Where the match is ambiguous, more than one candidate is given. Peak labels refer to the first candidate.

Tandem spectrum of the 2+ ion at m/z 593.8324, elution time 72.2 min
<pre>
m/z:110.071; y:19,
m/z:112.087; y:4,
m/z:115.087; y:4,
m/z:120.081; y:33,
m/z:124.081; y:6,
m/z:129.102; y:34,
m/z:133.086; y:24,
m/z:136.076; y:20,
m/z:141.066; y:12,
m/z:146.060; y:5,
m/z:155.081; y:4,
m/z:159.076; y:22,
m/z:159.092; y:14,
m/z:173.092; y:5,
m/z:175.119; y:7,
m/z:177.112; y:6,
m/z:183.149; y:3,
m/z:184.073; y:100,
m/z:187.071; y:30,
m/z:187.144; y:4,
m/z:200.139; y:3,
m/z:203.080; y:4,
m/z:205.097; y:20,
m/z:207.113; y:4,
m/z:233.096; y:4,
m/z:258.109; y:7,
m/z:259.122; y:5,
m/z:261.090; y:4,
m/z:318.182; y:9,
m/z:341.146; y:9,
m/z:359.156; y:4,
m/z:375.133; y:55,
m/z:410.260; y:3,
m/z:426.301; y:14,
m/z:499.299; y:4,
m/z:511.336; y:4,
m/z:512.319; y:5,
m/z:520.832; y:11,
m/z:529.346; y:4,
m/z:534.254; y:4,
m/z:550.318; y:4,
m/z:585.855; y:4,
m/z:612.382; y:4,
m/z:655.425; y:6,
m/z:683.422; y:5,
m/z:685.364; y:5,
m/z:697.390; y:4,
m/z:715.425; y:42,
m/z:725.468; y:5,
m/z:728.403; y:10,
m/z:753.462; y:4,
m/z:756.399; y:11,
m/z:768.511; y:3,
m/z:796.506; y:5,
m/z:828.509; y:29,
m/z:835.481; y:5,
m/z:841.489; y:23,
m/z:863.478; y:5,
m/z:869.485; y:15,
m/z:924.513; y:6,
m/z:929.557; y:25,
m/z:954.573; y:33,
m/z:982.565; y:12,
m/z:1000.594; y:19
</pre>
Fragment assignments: 112.087 -> immonium R-NH3 | 159.076 -> a2+ | 159.092 -> immonium W | 187.071 -> b2+ | 205.097 -> y1+ | 258.109 -> b3+ | 318.182 -> y2+ | 341.146 -> b4-H2O+ | 359.156 -> b4+ | 685.364 -> b7+ | 715.425 -> y6+ | 728.403 -> a8+ | 756.399 -> b8+ | 828.509 -> y7+ | 841.489 -> a9+ | 869.485 -> b9+ | 929.557 -> y8+ | 954.573 -> a10+ | 982.565 -> b10+ | 1000.594 -> y9+
Sequence: GEATIGRALLW (99%)
Modified residues: none; Monoisotopic mass: 1185.6506 Da; Source protein: Collagen alpha-5(VI) chain (COL6A5, A8TX70); Residues the ladder does not order: G1-E2, G6-R7

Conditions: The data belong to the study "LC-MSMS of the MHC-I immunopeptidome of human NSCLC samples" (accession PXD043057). The sample originates from Homo sapiens. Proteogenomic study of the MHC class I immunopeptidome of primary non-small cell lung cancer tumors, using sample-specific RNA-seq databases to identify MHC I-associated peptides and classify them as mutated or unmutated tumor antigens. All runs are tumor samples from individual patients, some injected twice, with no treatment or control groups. Sample conditions: material: lung tumor tissue; clinical group: non-small cell lung carcinoma; extract: MHC class I immunoprecipitation (W6/32), eluted peptides. No protease digestion was performed before the peptides were measured. The measurements were made on orbitrap.